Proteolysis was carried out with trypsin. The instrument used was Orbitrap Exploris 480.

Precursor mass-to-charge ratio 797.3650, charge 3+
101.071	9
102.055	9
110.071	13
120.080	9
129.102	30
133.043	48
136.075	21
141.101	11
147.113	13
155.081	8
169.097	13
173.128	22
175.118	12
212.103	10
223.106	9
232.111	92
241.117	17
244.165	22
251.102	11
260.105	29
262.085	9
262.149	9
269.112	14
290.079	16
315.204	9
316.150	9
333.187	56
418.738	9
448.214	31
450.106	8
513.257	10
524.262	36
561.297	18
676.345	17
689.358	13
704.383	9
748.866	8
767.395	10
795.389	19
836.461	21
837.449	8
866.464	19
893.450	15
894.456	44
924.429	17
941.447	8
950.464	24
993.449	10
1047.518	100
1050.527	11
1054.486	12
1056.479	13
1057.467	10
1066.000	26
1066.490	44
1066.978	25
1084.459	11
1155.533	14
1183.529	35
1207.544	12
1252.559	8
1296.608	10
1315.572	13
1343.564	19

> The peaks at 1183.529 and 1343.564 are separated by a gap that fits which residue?
Taking the difference yields 160.035, in agreement with cysteine (C) with carbamidomethylation, residue mass 160.031.

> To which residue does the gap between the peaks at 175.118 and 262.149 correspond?
Observed 87.031, residue mass 87.032, matched to serine (S).

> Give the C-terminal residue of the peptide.
Arginine (R)

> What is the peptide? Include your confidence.
C(cam)VPRPGGAVC(cam)EC(cam)PGGFQLDASR
Posterior probability: 0.99
Could also be: none close

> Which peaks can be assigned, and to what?
175.118 y1 | 262.149 y2 | 333.187 y3 | 448.214 y4 | 561.297 y5 | 689.358 y6 | 893.450 y8 | 950.464 y9 | 1047.518 y10 | 524.262 y10 2+ | 1207.544 y11 | 260.105 b2 | 513.257 b4 | 795.389 b8 | 894.456 b9 | 1054.486 b10 | 1183.529 b11 | 1343.564 b12 | 1057.467 y20-NH3 2+ | 133.043 a1 | 232.111 a2 | 767.395 a8 | 866.464 a9 | 1155.533 a11 | 1315.572 a12 | 155.081 internal-PG | 212.103 internal-PGG | 262.085 internal-C(cam)E-CO | 290.079 internal-C(cam)E | 450.106 internal-C(cam)EC(cam) | 101.071 Q immonium | 102.055 E immonium | 120.080 F immonium

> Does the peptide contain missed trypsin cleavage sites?
Zero missed sites.

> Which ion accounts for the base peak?
Ion: y10. m/z: 1047.518. Corresponds to the last 10 residues (PGGFQLDASR), charge 1+.